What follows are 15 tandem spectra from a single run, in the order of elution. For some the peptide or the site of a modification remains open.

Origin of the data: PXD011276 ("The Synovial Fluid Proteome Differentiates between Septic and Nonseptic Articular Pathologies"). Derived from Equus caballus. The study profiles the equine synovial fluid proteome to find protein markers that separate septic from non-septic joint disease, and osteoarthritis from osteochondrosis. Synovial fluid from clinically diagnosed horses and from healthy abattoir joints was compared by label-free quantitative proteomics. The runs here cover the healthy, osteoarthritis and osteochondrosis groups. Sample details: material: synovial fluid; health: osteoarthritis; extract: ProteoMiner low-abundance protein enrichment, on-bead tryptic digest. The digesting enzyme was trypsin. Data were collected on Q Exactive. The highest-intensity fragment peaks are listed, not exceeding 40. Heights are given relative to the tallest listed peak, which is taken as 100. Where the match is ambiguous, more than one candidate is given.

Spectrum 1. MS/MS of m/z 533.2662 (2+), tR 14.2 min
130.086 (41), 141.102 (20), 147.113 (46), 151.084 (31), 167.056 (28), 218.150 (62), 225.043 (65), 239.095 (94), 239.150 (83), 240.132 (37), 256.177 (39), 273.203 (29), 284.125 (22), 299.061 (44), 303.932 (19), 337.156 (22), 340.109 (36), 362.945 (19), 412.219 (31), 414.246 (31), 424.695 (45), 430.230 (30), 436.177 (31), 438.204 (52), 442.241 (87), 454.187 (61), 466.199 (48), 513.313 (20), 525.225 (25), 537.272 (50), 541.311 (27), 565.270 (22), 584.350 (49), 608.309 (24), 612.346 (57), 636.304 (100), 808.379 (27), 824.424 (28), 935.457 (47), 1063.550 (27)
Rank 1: VRGEVAPDAK with an aluminium ion in place of three protons (+23.958 Da) (unlocalised)
Posterior probability: 90%
Competing matches: -
Fragment matches: 442.241 = b4, 239.150 = b2-NH3, 218.150 = y2, 454.187 = y4, 612.346 = b6, 584.350 = a6, 147.113 = y1, 424.695 = b8²⁺, 130.086 = y1-NH3, 256.177 = b2, 340.109 = y3-NH3, 436.177 = y4-H2O, 414.246 = a4, 541.311 = b5, 525.225 = y5, 513.313 = a5

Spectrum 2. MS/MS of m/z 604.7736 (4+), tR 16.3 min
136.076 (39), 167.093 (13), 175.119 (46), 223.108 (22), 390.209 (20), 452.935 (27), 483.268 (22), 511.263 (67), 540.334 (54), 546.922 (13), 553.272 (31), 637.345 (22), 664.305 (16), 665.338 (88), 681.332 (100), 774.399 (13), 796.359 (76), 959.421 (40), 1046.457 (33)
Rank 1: RPGAEPGHEGSTGHSYN[Deamidated]QYSQR
Posterior probability: 90%
Competing matches: -
Chemical formula: C100H146N34O37
Intensity explained: 81%
Bond coverage: 9 of 21
Residues whose order the peaks leave open: R1-E5, P6-G7, H8-H14, S20-Q21
Fragment matches: 681.332 = y5, 665.338 = b7, 796.359 = y6, 511.263 = b5, 175.119 = y1, 959.421 = y7, 136.076 = imm. Y, 1046.457 = y8, 553.272 = y4, 483.268 = a5, 637.345 = a7, 390.209 = y3, 664.305 = y5-NH3

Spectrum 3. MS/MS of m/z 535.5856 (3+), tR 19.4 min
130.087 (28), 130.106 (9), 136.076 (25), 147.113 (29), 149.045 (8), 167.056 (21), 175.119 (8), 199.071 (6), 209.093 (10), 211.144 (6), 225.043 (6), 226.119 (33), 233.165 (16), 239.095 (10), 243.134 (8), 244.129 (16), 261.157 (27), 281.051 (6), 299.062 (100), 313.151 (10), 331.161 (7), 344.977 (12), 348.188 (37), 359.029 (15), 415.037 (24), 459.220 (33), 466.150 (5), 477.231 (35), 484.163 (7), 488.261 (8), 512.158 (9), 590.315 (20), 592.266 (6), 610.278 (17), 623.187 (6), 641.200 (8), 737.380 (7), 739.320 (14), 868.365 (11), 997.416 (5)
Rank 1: VKKDDEEFIESNK with an aluminium ion in place of three protons (+23.958 Da) (unlocalised)
Posterior probability: 90%
Competing matches: -
Source protein: Ceruloplasmin (CP, F6PQ46)
Fragment matches: 348.188 = y3, 477.231 = y4, 459.220 = y4-H2O, 147.113 = y1, 130.087 = y1-NH3, 261.157 = y2, 590.315 = y5, 610.278 = b5, 244.129 = y2-NH3, 739.320 = b6, 868.365 = b7, 512.158 = internal KD[Cation:Al]DE, 243.134 = internal IE, 331.161 = y3-NH3, 737.380 = y6, 592.266 = b5-H2O, 211.144 = b2-NH3, 997.416 = b8-H2O

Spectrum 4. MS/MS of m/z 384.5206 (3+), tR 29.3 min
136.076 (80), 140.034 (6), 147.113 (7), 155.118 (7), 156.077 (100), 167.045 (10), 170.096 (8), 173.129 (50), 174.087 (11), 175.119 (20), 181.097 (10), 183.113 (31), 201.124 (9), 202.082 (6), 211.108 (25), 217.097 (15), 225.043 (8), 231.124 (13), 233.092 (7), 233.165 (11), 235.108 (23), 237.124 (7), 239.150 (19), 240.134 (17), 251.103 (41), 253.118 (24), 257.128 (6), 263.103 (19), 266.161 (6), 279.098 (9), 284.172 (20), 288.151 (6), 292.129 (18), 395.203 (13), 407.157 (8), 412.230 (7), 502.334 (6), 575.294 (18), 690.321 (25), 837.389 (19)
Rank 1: NSLFDYQKH
Posterior probability: 99%
Competing matches: -
Chemical formula: C52H74N14O16
Intensity explained: 70%
Bond coverage: 7 of 8
Source protein: Fibrinogen alpha chain (FGA, A0A3Q2HTG2)
Residues whose order the peaks leave open: N1-S2
Fragment matches: 156.077 = y1, 136.076 = imm. Y, 173.129 = internal SL-CO, 251.103 = internal DY-CO, 183.113 = internal SL-H2O, 690.321 = y5, 235.108 = internal FD-CO, 284.172 = y2, 263.103 = internal FD, 837.389 = y6, 575.294 = y4, 292.129 = internal YQ, 395.203 = y3-NH3, 174.087 = a2, 279.098 = internal DY, 201.124 = internal SL, 407.157 = internal DYQ, 412.230 = y3, 266.161 = y2-H2O, 202.082 = b2, 288.151 = y4²⁺

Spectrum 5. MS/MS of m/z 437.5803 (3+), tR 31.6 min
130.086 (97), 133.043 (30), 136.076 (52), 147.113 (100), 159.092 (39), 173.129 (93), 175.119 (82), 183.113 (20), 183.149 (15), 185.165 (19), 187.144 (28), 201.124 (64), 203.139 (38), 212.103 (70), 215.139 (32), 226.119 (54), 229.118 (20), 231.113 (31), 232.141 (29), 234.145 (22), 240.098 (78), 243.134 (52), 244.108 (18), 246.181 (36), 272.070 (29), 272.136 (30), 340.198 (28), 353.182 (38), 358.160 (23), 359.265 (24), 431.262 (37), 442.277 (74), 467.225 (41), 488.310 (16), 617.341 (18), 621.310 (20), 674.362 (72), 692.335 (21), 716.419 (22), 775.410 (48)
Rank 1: QE[Dehydrated]LNKDLELVK
Posterior probability: 70%
Competing matches: QELNKD[Dehydrated]LELVK (prob. 10%)
Fragment matches, taking the likeliest candidate: 147.113 = y1, 130.086 = y1-NH3, 240.098 = b2, 212.103 = a2, 467.225 = b4, 353.182 = b3, 246.181 = y2, 359.265 = y3, 358.160 = internal DLE, 716.419 = y6, 692.335 = b6-H2O, 488.310 = y4

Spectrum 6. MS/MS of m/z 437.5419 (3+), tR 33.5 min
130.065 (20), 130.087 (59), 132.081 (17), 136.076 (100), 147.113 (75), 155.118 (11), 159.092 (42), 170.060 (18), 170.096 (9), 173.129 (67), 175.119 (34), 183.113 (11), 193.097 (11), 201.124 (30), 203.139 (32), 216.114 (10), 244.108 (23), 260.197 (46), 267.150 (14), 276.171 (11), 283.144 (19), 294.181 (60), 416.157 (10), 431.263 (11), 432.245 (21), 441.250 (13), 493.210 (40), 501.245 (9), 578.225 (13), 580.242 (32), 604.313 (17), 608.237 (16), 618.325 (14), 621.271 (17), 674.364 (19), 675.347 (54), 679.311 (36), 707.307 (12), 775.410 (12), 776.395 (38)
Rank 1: NRPESVYFFK with an aluminium ion in place of three protons (+23.958 Da); the site is not settled
Posterior probability: 90%
Competing matches: -
Source protein: SMB domain-containing protein (F6VTD3)
Fragment matches: 136.076 = imm. Y, 147.113 = y1, 294.181 = y2, 130.087 = y1-NH3, 679.311 = a6, 580.242 = a5, 604.313 = y4, 608.237 = b5, 441.250 = y3, 707.307 = b6, 276.171 = y2-H2O

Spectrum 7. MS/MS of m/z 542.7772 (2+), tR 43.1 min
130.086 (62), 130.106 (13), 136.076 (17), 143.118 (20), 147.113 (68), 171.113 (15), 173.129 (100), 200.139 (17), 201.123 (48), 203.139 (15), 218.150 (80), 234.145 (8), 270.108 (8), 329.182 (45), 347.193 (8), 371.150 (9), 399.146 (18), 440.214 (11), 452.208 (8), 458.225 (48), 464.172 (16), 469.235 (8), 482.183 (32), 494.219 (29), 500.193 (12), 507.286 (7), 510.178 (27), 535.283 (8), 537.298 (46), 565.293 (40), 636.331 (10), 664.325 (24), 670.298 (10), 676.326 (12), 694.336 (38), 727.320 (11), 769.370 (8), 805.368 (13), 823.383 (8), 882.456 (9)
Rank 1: SLLGTLEEAK plus an aluminium ion in place of three protons (+23.958 Da), site not determined
Posterior probability: 90%
Competing matches: -
Source protein: Clusterin (CLU, Q29482)
Fragment matches: 173.129 = a2, 218.150 = y2, 147.113 = y1, 130.086 = y1-NH3, 201.123 = b2, 482.183 = y4-H2O, 143.118 = internal LG-CO, 200.139 = y2-H2O, 171.113 = internal LG, 500.193 = y4, 371.150 = y3

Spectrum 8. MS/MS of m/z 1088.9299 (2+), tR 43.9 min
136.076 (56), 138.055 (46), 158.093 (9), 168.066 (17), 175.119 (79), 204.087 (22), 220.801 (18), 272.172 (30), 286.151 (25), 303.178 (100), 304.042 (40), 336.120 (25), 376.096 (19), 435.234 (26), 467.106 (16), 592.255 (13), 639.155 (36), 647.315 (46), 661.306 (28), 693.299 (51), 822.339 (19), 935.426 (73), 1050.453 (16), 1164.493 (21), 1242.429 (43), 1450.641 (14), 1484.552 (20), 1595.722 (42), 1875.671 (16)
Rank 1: C[Pyro-carbamidomethyl]C[Carbamidomethyl]YDGAFRNDLETC[Carbamidomethyl]EQR
Posterior probability: 90%
Competing matches: -
Intensity explained: 72%
Bond coverage: 12 of 16
Source protein: Complement C5 (C5, A0A9L0RMF3)
Residues whose order the peaks leave open: C1-C2, A6-R8, C14-E15
Fragment matches: 303.178 = y2, 175.119 = y1, 935.426 = y7, 136.076 = imm. Y, 693.299 = y5, 1242.429 = b10, 1595.722 = y13, 304.042 = b2, 639.155 = b5, 336.120 = internal YDG, 286.151 = y2-NH3, 1164.493 = y9, 1484.552 = b12, 822.339 = y6, 467.106 = b3, 1050.453 = y8, 1450.641 = y11-NH3, 592.255 = y4, 158.093 = y1-NH3

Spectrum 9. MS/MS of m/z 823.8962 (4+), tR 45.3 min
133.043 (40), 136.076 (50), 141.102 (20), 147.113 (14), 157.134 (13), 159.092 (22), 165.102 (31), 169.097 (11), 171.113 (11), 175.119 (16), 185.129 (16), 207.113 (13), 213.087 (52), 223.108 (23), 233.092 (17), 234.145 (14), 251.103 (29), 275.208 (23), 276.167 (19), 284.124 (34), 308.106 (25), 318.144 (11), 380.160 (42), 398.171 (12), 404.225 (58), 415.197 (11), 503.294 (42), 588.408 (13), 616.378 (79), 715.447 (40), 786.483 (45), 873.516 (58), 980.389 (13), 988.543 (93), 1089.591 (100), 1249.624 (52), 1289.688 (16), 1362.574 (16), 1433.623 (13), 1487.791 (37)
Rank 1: none found

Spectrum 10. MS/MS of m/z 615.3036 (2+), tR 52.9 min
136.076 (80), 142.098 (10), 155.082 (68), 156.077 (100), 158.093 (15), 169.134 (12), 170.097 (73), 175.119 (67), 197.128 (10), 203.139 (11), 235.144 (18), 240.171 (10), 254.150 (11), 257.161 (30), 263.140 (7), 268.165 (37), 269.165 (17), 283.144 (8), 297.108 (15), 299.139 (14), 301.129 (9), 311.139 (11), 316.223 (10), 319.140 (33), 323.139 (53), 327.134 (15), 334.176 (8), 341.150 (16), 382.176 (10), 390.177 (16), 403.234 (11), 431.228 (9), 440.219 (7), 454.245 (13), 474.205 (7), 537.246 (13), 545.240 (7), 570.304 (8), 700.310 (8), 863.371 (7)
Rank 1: VPGLYYFAYH
Posterior probability: 99%
Competing matches: -
Chemical formula: C63H80N12O14
Intensity explained: 43%
Bond coverage: 8 of 9
Source protein: Adiponectin A (C1QB, F7BUV8)
Residues whose order the peaks leave open: V1-P2
Fragment matches: 156.077 = y1, 136.076 = imm. Y, 268.165 = internal PGL, 319.140 = y2, 390.177 = y3, 537.246 = y4, 169.134 = a2, 254.150 = b3, 197.128 = b2, 382.176 = internal YFA, 301.129 = y2-H2O, 431.228 = internal PGLY, 334.176 = internal GLY, 700.310 = y5, 545.240 = internal YYFA, 474.205 = internal YYF, 863.371 = y6, 440.219 = internal LYY

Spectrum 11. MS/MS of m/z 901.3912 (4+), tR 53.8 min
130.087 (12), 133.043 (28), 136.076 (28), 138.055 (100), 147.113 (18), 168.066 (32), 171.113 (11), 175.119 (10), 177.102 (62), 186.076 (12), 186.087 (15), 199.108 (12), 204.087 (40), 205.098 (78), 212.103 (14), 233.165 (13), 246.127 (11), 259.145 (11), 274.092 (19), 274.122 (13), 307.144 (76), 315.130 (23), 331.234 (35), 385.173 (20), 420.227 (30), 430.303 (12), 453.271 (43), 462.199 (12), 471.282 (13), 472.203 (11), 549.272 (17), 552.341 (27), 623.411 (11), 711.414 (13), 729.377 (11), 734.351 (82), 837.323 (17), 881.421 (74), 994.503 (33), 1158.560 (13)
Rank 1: GFVPTGESSYDGDGENYKDADEC[Carbamidomethyl]LLFGQEIC[Carbamidomethyl]K at M+2
Posterior probability: 65%
Competing matches: GFVPTGESSYDGDGEN[Deamidated]YKDADEC[Carbamidomethyl]LLFGQEIC[Carbamidomethyl]K at M+1 (prob. 20%)
Source protein: Latent-transforming growth factor beta-binding protein 1 (LTBP1, F6W6E8)
Fragment matches, taking the likeliest candidate: 734.351 = y6, 205.098 = b2, 307.144 = y2, 881.421 = y7, 177.102 = a2, 994.503 = y8, 420.227 = y3, 133.043 = imm. C(cam), 136.076 = imm. Y, 315.130 = internal GQE, 385.173 = internal PTGE, 147.113 = y1, 549.272 = y4, 186.087 = internal GQ, 274.122 = internal C[Carbamidomethyl]L, 199.108 = internal PT, 462.199 = internal FGQE, 130.087 = y1-NH3, 171.113 = internal PT-CO, 472.203 = internal PTGES, 246.127 = internal C[Carbamidomethyl]L-CO

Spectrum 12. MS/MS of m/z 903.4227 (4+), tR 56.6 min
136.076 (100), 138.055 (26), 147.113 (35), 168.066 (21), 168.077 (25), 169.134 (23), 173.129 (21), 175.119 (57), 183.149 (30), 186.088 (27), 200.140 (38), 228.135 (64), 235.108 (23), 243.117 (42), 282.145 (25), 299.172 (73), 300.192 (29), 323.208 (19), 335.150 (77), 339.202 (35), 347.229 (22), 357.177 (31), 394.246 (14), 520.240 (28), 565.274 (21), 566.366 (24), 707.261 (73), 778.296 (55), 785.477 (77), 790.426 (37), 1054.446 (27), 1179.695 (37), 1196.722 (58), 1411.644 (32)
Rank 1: NLEYVTEPIQAYIIPSGDAHQSEYIAPC[Carbamidomethyl]DC[Carbamidomethyl]R at M+1
Posterior probability: 90%
Competing matches: -
Chemical formula: C157H237N41O53S2
Intensity explained: 48%
Bond coverage: 8 of 30
Source protein: Xaa-Pro aminopeptidase 1 (XPNPEP1, F6VSD4)
Residues whose order the peaks leave open: N1-L2, V5-E23, Y24-I25, P27-D29
Fragment matches: 136.076 = imm. Y, 335.150 = y2, 707.261 = y5, 228.135 = b2, 175.119 = y1, 778.296 = y6, 200.140 = a2, 339.202 = internal PIQ, 357.177 = b3, 520.240 = b4, 1054.446 = y8, 168.077 = y2²⁺, 235.108 = internal AY

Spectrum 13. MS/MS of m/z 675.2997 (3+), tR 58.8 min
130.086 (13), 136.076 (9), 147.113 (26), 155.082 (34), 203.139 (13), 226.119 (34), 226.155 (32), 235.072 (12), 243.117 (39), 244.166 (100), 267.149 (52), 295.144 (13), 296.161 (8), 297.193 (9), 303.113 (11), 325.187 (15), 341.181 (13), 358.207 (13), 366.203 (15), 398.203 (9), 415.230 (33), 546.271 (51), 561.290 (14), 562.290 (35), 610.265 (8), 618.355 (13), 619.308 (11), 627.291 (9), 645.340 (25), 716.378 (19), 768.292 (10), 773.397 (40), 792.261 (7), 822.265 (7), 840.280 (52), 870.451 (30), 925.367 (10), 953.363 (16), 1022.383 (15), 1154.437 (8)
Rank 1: FFDSFGDLSNPGAVMGNPK plus an aluminium ion in place of three protons (+23.958 Da), site not determined
Posterior probability: 90%
Competing matches: -
Source protein: Hemoglobin subunit beta (HBB, P02062)
Fragment matches: 244.166 = y2, 840.280 = b7, 267.149 = a2, 546.271 = y5, 773.397 = y8, 226.119 = internal PGA, 155.082 = internal PG, 415.230 = y4, 226.155 = y2-H2O, 870.451 = y9, 147.113 = y1, 645.340 = y6, 716.378 = y7, 953.363 = b8, 1022.383 = b9-H2O, 325.187 = internal PGAV, 295.144 = b2, 358.207 = y3, 130.086 = y1-NH3, 341.181 = y3-NH3, 303.113 = internal MGN, 925.367 = a8, 398.203 = y4-NH3, 1154.437 = b10, 822.265 = b7-H2O

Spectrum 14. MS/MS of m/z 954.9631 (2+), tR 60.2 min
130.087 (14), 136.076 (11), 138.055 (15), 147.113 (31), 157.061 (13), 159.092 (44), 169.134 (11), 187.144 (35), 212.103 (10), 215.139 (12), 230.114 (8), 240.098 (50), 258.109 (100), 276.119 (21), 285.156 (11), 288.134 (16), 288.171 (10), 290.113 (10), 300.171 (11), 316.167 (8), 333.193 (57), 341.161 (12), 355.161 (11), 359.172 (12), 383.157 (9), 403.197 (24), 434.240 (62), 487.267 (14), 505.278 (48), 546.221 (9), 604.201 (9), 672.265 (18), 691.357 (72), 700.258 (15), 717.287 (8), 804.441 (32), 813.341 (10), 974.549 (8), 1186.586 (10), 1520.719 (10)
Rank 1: SSTLNGYDN[Ammonia-loss]GIIWATWK
Posterior probability: 55%
Competing matches: SSTLN[Ammonia-loss]GYDNGIIWATWK (prob. 15%)
Fragment matches, taking the likeliest candidate: 258.109 = b3-H2O, 691.357 = y5, 434.240 = y3, 333.193 = y2, 505.278 = y4, 159.092 = imm. W, 187.144 = internal TL-CO, 804.441 = y6, 147.113 = y1, 276.119 = b3, 288.134 = internal TW, 130.087 = y1-NH3, 487.267 = y4-H2O, 157.061 = b2-H2O, 341.161 = internal WAT-H2O, 359.172 = internal WAT, 215.139 = internal TL, 285.156 = internal LNG, 136.076 = imm. Y, 300.171 = internal IW, 1186.586 = y10, 1520.719 = y13, 383.157 = internal DN[Ammonia-loss]GI, 316.167 = y2-NH3, 974.549 = y8

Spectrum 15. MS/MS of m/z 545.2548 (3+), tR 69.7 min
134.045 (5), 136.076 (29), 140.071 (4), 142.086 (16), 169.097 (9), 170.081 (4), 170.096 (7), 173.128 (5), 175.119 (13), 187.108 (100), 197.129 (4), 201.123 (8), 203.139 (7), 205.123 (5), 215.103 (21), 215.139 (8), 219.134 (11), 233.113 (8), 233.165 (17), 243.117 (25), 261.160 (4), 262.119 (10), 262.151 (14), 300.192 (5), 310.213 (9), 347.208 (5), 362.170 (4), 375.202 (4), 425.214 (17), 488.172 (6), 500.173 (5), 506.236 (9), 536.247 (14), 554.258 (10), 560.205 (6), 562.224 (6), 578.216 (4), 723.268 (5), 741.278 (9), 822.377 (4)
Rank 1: DVFLGTFLYEYSR with an aluminium ion in place of three protons (+23.958 Da); the site is not settled
Posterior probability: 90%
Competing matches: -
Source protein: Albumin (ALB, P35747)
Fragment matches: 187.108 = a2, 136.076 = imm. Y, 215.103 = b2, 233.165 = internal FL-CO, 425.214 = y3, 262.151 = y2, 175.119 = y1, 741.278 = y5, 560.205 = y4-H2O, 723.268 = y5-H2O, 261.160 = internal FL, 362.170 = b3, 578.216 = y4